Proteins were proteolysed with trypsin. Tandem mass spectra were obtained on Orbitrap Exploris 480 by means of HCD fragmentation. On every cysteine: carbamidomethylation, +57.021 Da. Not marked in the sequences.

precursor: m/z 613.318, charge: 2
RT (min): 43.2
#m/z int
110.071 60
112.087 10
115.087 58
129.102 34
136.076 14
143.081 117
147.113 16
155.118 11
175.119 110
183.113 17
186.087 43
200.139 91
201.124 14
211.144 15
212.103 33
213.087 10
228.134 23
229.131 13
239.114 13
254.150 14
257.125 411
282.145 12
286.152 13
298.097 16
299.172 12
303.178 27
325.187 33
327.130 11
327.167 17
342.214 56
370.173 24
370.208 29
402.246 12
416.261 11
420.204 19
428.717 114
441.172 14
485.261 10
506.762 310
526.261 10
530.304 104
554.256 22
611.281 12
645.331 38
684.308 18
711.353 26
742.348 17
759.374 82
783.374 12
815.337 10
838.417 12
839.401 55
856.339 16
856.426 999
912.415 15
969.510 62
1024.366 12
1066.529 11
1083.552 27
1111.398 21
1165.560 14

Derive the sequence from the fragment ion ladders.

The neutral mass calculated from the precursor m/z 613.318 and charge 2+ is 1224.621 Da.

The y-ion series, read from the C-terminus, with a start of 19.018 (water plus a proton):
y1 175.119: +156.101 = R
y2 303.178: +128.059 = Q
y3 416.261: +113.083 = L/I
y4 530.304: +114.043 = N
y5 645.331: +115.027 = D
y6 759.374: +114.043 = N
y7 856.426: +97.052 = P
y8 969.510: +113.084 = L/I
y9 1083.552: +114.042 = N
Delta mass, final y ion to intact peptide (MH+): 142.08 = perhaps A + A

For the b series, read from the N-terminus and start from a proton (1.007):
b2 143.081: +142.074 = perhaps A + A
b3 257.125: +114.044 = N
b4 370.208: +113.083 = L/I

From these steps alone: <gap 142.074>NLPNDNLQR. Leu and Ile weigh the same, so both are written L.

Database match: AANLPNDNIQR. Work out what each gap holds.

142.074 Da is AA, whose residues add up to 142.074.
Total: 1224.621 Da calculated, 1224.621 Da from the precursor.

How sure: firm
Peak annotations: 856.426 [y7]; 257.125 [b3]; 143.081 [b2]; 428.717 [y7++]; 175.119 [y1]; 530.304 [y4]; 200.139 [internal NL-CO]; 759.374 [y6]; 969.510 [y8]; 115.087 [a2]; 342.214 [a4]; 839.401 [y7-NH3]; 186.087 [internal AN]; 645.331 [y5]; 212.103 [internal PN]; 325.187 [internal NLP]; 370.208 [b4]; 1083.552 [y9]; 303.178 [y2]; 228.134 [internal NL]; 554.256 [internal PNDNI]; 420.204 [y7-NH3++]; 742.348 [y6-NH3]; 211.144 [internal LP]; 441.172 [internal PNDN]; 286.152 [y2-NH3]; 239.114 [b3-H2O]; 229.131 [a3]; 838.417 [y7-H2O]; 299.172 [internal ANL]; 327.130 [internal PND]; 1066.529 [y9-NH3]; 416.261 [y3]; 112.087 [Imm-R-NH3]; 485.261 [y8++]
Likely interfering peptide: CHTTISDIEVEHNER (3+, m/z 613.95): 298.097 [b2]; 684.308 [y5]; 783.374 [y6]; 815.337 [b7]; 912.415 [y7]